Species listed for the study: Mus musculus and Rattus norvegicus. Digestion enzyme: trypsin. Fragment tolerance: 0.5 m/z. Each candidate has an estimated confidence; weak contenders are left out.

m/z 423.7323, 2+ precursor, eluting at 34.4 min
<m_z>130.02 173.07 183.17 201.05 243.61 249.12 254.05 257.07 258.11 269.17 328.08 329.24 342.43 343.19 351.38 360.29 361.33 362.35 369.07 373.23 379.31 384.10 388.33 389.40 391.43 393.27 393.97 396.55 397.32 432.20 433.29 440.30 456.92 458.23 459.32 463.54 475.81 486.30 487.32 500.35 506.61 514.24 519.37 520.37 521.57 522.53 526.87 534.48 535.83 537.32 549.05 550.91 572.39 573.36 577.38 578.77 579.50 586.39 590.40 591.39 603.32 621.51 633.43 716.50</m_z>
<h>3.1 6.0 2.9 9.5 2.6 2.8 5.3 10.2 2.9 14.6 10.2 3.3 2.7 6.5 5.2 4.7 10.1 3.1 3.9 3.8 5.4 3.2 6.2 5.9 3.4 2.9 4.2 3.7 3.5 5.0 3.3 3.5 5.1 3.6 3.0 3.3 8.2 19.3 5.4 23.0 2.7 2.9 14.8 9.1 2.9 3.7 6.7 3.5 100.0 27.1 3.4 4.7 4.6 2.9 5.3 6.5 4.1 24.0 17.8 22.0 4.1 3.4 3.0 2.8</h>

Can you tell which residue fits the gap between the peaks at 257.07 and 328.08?
A difference of 71.01 is observed; it matches alanine (A), residue mass 71.04.

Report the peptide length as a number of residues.
8 amino acid residues.

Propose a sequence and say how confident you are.
- [+27.9949]-VEASATLK, probability 85%

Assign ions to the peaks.
257.07 [b2], 328.08 [b3], 361.33 [y3], 362.35 [y3+i], 486.30 [b5], 487.32 [b5+i], 519.37 [y5], 572.39 [y6-H2O], 590.40 [y6]